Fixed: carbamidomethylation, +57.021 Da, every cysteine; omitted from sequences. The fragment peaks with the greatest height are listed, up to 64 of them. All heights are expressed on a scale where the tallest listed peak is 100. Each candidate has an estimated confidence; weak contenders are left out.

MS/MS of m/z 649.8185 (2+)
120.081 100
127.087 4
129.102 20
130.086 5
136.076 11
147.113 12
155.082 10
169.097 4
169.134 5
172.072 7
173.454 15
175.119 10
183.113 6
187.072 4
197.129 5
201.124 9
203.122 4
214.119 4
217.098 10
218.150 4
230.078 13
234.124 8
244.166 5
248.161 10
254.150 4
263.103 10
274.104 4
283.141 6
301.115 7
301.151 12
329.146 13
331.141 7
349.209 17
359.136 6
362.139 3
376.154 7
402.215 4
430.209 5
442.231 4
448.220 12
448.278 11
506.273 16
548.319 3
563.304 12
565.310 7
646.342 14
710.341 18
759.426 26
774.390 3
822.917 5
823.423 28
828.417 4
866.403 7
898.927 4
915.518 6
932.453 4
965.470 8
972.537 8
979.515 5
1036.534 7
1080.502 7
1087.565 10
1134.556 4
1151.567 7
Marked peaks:
- y1 +K, 147.113
- y2 +T, 248.161
- y3 +T, 349.209
- y4 +V, 448.278
- y5 +D, 563.304
- y6 +M(ox), 710.341
- y7 +I, 823.423
- y9 +GV, 979.515
- y10 +G, 1036.534
- y11 +N(deam), 1151.567
- b2 +FN(deam), 263.103
- y1-H2O, 129.102
- y1-NH3, 130.086
- y6-CH4SO, 646.342
- y7-CH4SO, 759.426
- y9-CH4SO, 915.518
- y10-CH4SO, 972.537
- y11-CH4SO, 1087.565
- b4-H2O, 359.136
- int. GGV, 214.119
- int. N(deam)GG, 230.078
- int. N(deam)GGV, 329.146
- int. M(ox)DV, 362.139
- int. IM(ox)D, 376.154
- immonium F, 120.081
Shortlist: {"FN(deam)GGVIM(ox)DVTTK": "almost certain"}
Modified residues: deamidation on N2 and oxidation on M7
Protein: Pyridoxal 5'-phosphate synthase subunit PdxS (pdxS, Q8RDP7)
Residues: 5-16
Neutral mass: 1297.622 Da
Order not shown by the fragments: G4-V5

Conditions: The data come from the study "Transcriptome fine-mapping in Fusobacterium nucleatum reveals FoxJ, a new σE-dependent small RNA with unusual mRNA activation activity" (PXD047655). The sample is from Fusobacterium nucleatum subsp. nucleatum ATCC 23726. Recorded for this sample: strain: ATCC 23726; material: cells; genome: NZ_CP028109.1. Digestion protease: trypsin. Instrument: Orbitrap Fusion, HCD.